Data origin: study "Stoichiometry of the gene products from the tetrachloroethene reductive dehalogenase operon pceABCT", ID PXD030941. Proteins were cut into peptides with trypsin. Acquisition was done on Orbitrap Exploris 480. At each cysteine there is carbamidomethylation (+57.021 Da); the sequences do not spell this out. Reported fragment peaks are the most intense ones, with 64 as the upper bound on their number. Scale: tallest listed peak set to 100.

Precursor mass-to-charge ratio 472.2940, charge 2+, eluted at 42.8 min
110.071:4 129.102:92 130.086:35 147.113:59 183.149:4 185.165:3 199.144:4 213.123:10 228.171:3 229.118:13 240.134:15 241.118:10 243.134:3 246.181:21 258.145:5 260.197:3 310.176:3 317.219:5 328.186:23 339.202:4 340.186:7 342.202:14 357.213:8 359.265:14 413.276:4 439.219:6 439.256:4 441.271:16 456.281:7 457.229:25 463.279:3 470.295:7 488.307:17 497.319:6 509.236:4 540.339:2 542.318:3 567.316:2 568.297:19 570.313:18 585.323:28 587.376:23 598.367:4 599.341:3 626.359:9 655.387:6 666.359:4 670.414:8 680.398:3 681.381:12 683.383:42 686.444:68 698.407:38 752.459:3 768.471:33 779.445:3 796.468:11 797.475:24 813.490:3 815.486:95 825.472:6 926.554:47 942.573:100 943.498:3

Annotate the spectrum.
| m/z | ion |
|---|---|
| 129.10 | y1-H2O |
| 130.09 | y1-NH3 |
| 147.11 | y1 |
| 229.12 | internal EV |
| 240.13 | b2-H2O |
| 241.12 | b2-NH3 |
| 258.15 | b2 |
| 260.20 | y2 |
| 328.19 | internal VID |
| 339.20 | b3-H2O |
| 340.19 | b3-NH3 |
| 342.20 | internal EVI |
| 357.21 | b3 |
| 359.27 | y3 |
| 441.27 | internal IDVL |
| 456.28 | y4-H2O |
| 457.23 | internal EVID |
| 470.30 | b4 |
| 567.32 | b5-H2O |
| 568.30 | b5-NH3 |
| 585.32 | b5 |
| 587.38 | y5 |
| 686.44 | y6 |
| 797.48 | b7 |
| 815.49 | y7 |

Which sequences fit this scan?
- KEVIDVLK - 0.99

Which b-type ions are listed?
b2, b3, b4, b5 and b7.